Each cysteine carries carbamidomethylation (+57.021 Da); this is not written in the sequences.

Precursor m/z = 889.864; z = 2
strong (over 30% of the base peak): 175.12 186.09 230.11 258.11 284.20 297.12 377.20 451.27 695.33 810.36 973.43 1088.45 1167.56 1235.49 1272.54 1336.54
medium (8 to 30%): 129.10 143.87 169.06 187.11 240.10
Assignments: 175.12 = y1+, 451.27 = y3+, 695.33 = y5+, 810.36 = y6+, 973.43 = y7+, 1088.45 = y8+, 1235.49 = y9+, 1336.54 = y10+, 186.09 = b2+, 1272.54 = y10-CH4SO+, 169.06 = b2-NH3+, 297.12 = b3-NH3+, 230.11 = int(QE-CO), 240.10 = int(QE-H2O), 258.11 = int(QE)
Shortlist:
- GQQETM[+15.9949]DYDEDYIR [99%]
Modified residues: oxidation on M6 | Explained intensity: 82% | Cleavages seen: 9 of 13 | Source protein: Lysine--tRNA ligase (lysS, Q1D380) | Organism: Myxococcus xanthus | Neutral mass: 1777.713 Da | Order not shown by the fragments: G1-Q2, Q3-E4, E10-D11, Y12-I13

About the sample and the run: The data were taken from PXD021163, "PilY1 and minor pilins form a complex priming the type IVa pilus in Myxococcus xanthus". Source organism: Myxococcus xanthus DK 1622. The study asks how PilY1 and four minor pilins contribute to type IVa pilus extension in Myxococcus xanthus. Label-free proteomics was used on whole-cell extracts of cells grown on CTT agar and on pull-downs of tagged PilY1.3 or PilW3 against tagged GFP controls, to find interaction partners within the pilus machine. Recorded for this sample: strain: DK1622 derivative. The proteins had been digested by trypsin. The measurements were made on Q Exactive.